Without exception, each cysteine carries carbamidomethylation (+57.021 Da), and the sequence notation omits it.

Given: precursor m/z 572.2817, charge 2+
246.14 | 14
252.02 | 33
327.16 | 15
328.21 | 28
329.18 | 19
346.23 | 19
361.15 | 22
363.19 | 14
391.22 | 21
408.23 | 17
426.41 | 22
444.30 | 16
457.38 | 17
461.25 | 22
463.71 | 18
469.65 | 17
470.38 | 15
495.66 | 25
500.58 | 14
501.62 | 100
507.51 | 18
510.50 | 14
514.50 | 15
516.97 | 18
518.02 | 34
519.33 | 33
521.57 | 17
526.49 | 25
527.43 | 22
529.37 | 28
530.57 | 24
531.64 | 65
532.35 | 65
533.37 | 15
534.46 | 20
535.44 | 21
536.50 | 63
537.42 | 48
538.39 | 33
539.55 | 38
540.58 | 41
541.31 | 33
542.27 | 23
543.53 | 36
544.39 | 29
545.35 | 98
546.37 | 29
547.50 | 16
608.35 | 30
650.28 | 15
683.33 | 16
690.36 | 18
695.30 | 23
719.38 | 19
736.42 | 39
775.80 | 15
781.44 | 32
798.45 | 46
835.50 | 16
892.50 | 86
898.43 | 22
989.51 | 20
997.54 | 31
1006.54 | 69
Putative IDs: {"HNGVQFDQAK": 0.99}
Mods: none
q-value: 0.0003
Observed mass: 1142.549 Da
Explained peaks:
246.14 | 14 ?
252.02 | 33 b2+
327.16 | 15 ?
328.21 | 28 y3-H2O+
329.18 | 19 ?
346.23 | 19 y3+
361.15 | 22 ?
363.19 | 14 ?
391.22 | 21 b4-NH3+
408.23 | 17 b4+
426.41 | 22 ?
444.30 | 16 y4-NH3+
457.38 | 17 ?
461.25 | 22 y4+
463.71 | 18 ?
469.65 | 17 ?
470.38 | 15 ?
495.66 | 25 ?
500.58 | 14 ?
501.62 | 100 ?
507.51 | 18 ?
510.50 | 14 ?
514.50 | 15 ?
516.97 | 18 ?
518.02 | 34 ?
519.33 | 33 b5-NH3+
521.57 | 17 ?
526.49 | 25 ?
527.43 | 22 ?
529.37 | 28 ?
530.57 | 24 ?
531.64 | 65 ?
532.35 | 65 ?
533.37 | 15 ?
534.46 | 20 ?
535.44 | 21 ?
536.50 | 63 ?
537.42 | 48 ?
538.39 | 33 ?
539.55 | 38 ?
540.58 | 41 ?
541.31 | 33 ?
542.27 | 23 ?
543.53 | 36 ?
544.39 | 29 ?
545.35 | 98 ?
546.37 | 29 ?
547.50 | 16 ?
608.35 | 30 y5+
650.28 | 15 ?
683.33 | 16 b6+
690.36 | 18 ?
695.30 | 23 ?
719.38 | 19 y6-NH3+
736.42 | 39 y6+
775.80 | 15 ?
781.44 | 32 ?
798.45 | 46 b7+
835.50 | 16 y7+
892.50 | 86 y8+
898.43 | 22 a8+
989.51 | 20 y9-NH3+
997.54 | 31 b9+
1006.54 | 69 y9+

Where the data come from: The digestion used trypsin. Low-resolution MS/MS; allow 0.5 m/z on fragment masses.